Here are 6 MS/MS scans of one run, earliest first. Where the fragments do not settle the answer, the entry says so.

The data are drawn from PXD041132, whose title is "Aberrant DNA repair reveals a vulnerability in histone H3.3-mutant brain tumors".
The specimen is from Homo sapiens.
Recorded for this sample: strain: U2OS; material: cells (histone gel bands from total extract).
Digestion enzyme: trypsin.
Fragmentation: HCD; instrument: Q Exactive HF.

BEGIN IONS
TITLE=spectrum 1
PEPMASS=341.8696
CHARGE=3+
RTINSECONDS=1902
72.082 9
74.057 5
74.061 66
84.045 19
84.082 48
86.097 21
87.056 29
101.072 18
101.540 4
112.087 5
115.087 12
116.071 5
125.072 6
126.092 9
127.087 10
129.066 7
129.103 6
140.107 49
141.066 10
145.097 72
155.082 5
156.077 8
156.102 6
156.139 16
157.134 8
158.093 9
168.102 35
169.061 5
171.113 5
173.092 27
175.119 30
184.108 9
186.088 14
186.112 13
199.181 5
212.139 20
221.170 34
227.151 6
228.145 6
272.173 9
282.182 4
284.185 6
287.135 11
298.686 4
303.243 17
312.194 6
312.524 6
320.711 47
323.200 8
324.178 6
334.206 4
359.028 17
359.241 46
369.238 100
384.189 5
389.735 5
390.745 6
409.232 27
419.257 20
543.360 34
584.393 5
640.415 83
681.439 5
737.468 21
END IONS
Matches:
#1 TANPPK(+56.03)K(+56.03)R, probability 90%
Precursor error: -0.3 ppm
Protein: Serine/threonine-protein phosphatase PP1-beta catalytic subunit (PPP1CB, P62140)
Position in protein: 320-327
Precursor neutral mass: 1022.587 Da
Order taken from the database: T1-A2
Fragment assignments: 74.061 a1, 87.056 immonium N, 112.087 immonium R-NH3, 145.097 a2, 155.082 b2-H2O, 158.093 y1-NH3, 173.092 b2, 175.119 y1, 186.088 internal AN, 282.182 internal PK(+56.03), 287.135 b3, 312.194 y4-NH3++, 320.711 y4++, 324.178 b6-H2O++, 359.241 y2, 369.238 y5++, 384.189 b4, 543.360 y3, 640.415 y4, 737.468 y5

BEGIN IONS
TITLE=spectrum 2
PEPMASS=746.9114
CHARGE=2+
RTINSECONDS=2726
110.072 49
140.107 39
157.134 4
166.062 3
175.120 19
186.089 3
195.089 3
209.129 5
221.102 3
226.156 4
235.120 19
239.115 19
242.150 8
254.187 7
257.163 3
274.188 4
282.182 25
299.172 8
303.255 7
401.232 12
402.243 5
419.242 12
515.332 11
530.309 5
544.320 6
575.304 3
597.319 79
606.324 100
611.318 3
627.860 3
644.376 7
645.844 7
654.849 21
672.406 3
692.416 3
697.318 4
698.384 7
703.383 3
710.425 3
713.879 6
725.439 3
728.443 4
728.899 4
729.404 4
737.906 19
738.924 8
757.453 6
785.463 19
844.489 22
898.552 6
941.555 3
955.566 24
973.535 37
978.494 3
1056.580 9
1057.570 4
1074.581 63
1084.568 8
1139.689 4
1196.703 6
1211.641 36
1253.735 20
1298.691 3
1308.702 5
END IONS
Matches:
#1 K(+56.03)PHTESLELQVR, probability 90%
Precursor error: +2.5 ppm
Protein: Extended synaptotagmin-1 (ESYT1, Q9BSJ8)
Position in protein: 855-866
Precursor neutral mass: 1491.808 Da
Order taken from the database: none
Fragment assignments: 110.072 immonium H, 157.134 a1, 175.120 y1, 221.102 internal HT-H2O, 235.120 internal PH, 239.115 internal HT, 242.150 internal LQ, 254.187 a2, 257.163 y2-NH3, 274.188 y2, 282.182 b2, 401.232 b3-H2O, 402.243 y3, 419.242 b3, 515.332 y4, 597.319 y10-H2O++, 606.324 y10++, 644.376 y5, 645.844 y11-H2O++, 654.849 y11++, 737.906 precursor-H2O++, 757.453 y6, 844.489 y7, 973.535 y8, 978.494 b8, 1056.580 y9-H2O, 1074.581 y9, 1211.641 y10, 1308.702 y11

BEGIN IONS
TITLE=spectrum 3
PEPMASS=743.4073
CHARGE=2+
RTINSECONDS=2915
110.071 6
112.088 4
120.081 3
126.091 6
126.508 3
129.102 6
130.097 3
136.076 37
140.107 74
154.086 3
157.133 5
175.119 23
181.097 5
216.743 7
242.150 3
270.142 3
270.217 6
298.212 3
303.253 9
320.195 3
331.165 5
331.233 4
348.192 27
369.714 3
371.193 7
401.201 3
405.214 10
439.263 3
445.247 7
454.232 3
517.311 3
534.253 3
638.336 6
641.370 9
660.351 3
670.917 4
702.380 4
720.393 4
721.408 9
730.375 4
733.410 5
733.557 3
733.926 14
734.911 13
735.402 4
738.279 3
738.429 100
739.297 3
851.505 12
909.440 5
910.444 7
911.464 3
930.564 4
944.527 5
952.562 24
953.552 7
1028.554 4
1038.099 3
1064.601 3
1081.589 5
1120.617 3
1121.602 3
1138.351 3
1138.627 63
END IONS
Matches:
#1 YK(+56.03)GETLPPVGVNR, probability 90%
Precursor error: +0.9 ppm
Precursor neutral mass: 1484.800 Da
Order taken from the database: Y1-K2, P8-V9, G10-N12
Fragment assignments: 112.088 immonium R-NH3, 136.076 immonium Y, 175.119 y1, 242.150 internal K(+56.03)G, 320.195 a2, 331.165 b2-NH3, 348.192 b2, 369.714 y7++, 371.193 internal K(+56.03)GE, 401.201 internal GETL, 405.214 b3, 445.247 y4, 534.253 b4, 641.370 y6, 721.408 y7-NH3, 730.375 b6-H2O, 738.429 y7, 851.505 y8, 952.562 y9, 1081.589 y10, 1120.617 y11-H2O, 1121.602 y11-NH3, 1138.627 y11

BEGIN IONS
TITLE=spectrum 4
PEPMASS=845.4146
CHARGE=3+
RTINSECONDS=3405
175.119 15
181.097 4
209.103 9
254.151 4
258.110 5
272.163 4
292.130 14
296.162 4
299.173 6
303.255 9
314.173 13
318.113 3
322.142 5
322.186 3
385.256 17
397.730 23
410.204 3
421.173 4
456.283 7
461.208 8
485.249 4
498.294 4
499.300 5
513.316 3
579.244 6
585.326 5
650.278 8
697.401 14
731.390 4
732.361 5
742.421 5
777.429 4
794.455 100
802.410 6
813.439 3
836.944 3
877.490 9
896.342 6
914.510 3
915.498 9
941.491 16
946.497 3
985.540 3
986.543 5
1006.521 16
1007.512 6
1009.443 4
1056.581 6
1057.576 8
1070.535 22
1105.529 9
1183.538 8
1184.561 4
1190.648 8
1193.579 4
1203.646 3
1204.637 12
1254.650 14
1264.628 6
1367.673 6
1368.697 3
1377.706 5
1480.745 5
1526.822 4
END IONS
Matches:
#1 SAYQEAMDISK(+56.03)K(+56.03)EM(+15.99)PPTNPIR, probability 90%
Precursor error: +1.1 ppm
Protein: 14-3-3 protein sigma (SFN, P31947)
Position in protein: 149-169
Precursor neutral mass: 2533.222 Da
Order taken from the database: S1-Y3, Q4-E5, M7-D8, S10-K11, P16-T17, P19-I20
Fragment assignments: 175.119 y1, 254.151 internal SK(+56.03)-H2O, 258.110 internal QE, 272.163 internal SK(+56.03), 292.130 internal YQ, 296.162 internal PPT, 314.173 internal K(+56.03)E, 318.113 internal AMD, 322.142 b3, 385.256 y3, 397.730 y7++, 410.204 internal PPTN, 421.173 internal YQE, 456.283 internal SK(+56.03)K(+56.03), 461.208 internal K(+56.03)EM(+15.99), 498.294 internal K(+56.03)K(+56.03)E, 499.300 y4, 579.244 b5, 585.326 internal SK(+56.03)K(+56.03)E, 650.278 b6, 697.401 y6, 777.429 y7-NH3, 794.455 y7, 877.490 y8-CH4SO, 896.342 b8, 941.491 y8, 1009.443 b9, 1070.535 y9, 1190.648 y10-CH4SO, 1254.650 y10

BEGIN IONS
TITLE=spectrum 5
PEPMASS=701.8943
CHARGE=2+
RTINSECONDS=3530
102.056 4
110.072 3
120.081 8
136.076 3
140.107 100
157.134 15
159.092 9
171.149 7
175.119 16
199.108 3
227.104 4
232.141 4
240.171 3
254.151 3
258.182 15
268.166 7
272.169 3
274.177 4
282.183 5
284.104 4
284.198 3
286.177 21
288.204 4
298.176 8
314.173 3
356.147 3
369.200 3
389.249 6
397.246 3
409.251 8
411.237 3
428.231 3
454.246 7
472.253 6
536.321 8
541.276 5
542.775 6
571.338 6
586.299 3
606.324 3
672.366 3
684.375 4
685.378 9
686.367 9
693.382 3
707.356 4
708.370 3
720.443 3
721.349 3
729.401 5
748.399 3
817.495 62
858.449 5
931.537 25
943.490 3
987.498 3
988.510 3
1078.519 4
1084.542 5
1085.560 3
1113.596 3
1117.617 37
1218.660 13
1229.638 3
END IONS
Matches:
#1 K(+56.03)TWNPK(+56.03)FTLR, probability 90%
Precursor error: -2.0 ppm
Precursor neutral mass: 1401.774 Da
Order taken from the database: none
Fragment assignments: 120.081 immonium F, 157.134 a1, 159.092 immonium W, 175.119 y1, 258.182 a2, 268.166 b2-H2O, 282.183 internal PK(+56.03), 286.177 b2, 288.204 y2, 389.249 y3, 409.251 y6++, 454.246 b3-H2O, 472.253 b3, 536.321 y4, 586.299 b4, 606.324 b9-NH3++, 693.382 precursor-NH3++, 720.443 y5, 817.495 y6, 931.537 y7, 1117.617 y8, 1218.660 y9

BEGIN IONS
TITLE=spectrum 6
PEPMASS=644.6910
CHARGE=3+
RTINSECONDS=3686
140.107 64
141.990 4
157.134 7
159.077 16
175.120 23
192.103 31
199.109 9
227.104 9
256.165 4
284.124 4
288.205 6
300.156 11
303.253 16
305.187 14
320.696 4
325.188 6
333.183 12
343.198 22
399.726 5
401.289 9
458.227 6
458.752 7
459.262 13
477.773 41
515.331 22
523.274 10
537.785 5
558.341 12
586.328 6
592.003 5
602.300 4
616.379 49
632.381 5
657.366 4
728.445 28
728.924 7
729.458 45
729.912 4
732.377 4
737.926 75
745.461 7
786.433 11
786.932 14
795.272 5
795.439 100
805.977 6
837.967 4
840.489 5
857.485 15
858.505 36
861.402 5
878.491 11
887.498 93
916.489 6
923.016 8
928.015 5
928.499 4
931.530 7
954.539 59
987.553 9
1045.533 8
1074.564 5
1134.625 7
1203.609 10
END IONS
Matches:
#1 M(+15.99)GILEK(+56.03)ISEIEKEIAR selected as M+1, probability 40%
#2 none of these, probability 60%
Precursor neutral mass: 1931.051 Da (M+1 peak)
Fragment assignments: 175.120 y1, 616.379 y5, 840.489 y7-H2O, 857.485 b7, 858.505 y7, 987.553 y8